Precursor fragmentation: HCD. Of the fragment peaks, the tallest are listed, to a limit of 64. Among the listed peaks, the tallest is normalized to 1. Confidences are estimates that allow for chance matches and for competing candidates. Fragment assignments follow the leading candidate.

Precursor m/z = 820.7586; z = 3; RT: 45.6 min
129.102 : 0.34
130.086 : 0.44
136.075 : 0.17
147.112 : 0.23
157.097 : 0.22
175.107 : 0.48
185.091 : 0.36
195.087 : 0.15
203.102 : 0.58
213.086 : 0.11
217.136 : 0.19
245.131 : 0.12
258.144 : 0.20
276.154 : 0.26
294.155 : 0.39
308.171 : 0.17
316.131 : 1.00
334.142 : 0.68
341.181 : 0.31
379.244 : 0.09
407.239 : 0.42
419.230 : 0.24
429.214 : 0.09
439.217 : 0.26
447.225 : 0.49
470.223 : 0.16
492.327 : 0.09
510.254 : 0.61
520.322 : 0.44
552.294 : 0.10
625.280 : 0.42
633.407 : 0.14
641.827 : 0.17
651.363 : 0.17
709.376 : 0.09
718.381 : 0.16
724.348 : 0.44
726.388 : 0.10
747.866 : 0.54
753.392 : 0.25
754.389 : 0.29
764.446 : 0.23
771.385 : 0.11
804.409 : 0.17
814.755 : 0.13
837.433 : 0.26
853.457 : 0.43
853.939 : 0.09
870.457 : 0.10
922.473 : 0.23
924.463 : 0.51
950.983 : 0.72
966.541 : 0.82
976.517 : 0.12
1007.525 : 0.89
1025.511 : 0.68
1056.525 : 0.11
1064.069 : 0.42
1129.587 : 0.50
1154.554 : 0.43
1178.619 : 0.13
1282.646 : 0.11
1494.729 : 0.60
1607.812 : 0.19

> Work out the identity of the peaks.
b3-H2O 316.131
y18^2 1007.525
b9 966.541
y17^2 950.983
b3 334.142
y9 1025.511
y4 510.254
y13 1494.729
b2 203.102
y13^2 747.866
y8 924.463
y20^2 1129.587
b4 447.225
a2 175.107
y6 724.348
y1-NH3 130.086
b8 853.457
y10 1154.554
y5 625.280
y19^2 1064.069
internal IGHV 407.239
internal GHV 294.155
b2-H2O 185.091
y1-H2O 129.102
internal PDK 341.181
b7 754.389
y7 837.433
y3 439.217
y2 276.154
y20^3 753.392
a4 419.230
y1 147.112
y16^2 922.473
y2-H2O 258.144
y14 1607.812
internal MI-CO 217.136
y11^2 641.827
internal IGH 308.171
y14^2 804.409
immonium Y 136.075
internal PDKE 470.223
b13^2 718.381
internal GH 195.087
b11 1178.619
parent-H2O^3 814.755
internal MI 245.131
internal PD 213.086
y11 1282.646
b13-H2O^2 709.376
b4-H2O 429.214
y15^2 853.939

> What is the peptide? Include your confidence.
#1 TTMIIGHVLPDKETSLVDAYEK [99%]